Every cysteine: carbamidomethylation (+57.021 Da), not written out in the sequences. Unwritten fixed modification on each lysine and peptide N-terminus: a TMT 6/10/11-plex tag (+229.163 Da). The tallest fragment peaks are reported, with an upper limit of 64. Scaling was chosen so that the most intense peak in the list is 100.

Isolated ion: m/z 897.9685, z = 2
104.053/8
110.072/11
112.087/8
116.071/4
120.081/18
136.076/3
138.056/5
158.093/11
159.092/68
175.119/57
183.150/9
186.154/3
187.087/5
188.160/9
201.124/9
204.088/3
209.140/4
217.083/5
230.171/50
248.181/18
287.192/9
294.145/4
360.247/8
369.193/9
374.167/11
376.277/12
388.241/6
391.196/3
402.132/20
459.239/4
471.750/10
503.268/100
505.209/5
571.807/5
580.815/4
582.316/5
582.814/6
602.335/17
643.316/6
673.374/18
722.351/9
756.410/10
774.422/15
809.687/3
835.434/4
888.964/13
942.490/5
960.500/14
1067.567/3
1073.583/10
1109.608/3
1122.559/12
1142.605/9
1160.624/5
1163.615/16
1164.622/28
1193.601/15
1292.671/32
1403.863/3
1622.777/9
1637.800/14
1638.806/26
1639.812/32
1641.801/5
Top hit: GTDVATWISIMSER
Chance of being right: 0.99
Modifications: only the fixed ones
Precursor mass error: +2.2 ppm
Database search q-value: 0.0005
Protein: Annexin (ANXA2, I3KDQ2)
Species: Oreochromis niloticus
Neutral mass: 1793.922 Da
Fragment assignments: 503.268 is b3 | 159.092 is Imm-W | 175.119 is y1 | 230.171 is cleaved tag | 1292.671 is y11 | 673.374 is b5 | 602.335 is b4 | 774.422 is b6 | 1193.601 is y10 | 960.500 is b7 | 888.964 is prec-18(2+) | 1122.559 is y9 | 374.167 is y3-17 | 158.093 is y1-17 | 756.410 is b6-18 | 1073.583 is b8 | 287.192 is b1 | 1142.605 is b9-18 | 201.124 is int IS | 722.351 is y6 | 112.087 is Imm-R-17 | 104.053 is Imm-M | 360.247 is a2 | 388.241 is b2 | 505.209 is y4-17 | 942.490 is b7-18 | 1160.624 is b9 | 217.083 is int TD | 835.434 is y7 | 391.196 is y3

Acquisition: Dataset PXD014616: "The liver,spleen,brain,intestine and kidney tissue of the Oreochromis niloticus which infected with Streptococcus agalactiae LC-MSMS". Sample from Oreochromis niloticus niloticus. Recorded for this sample: fraction: 5. Protease: trypsin. Instrument: Q Exactive; fragmentation: HCD.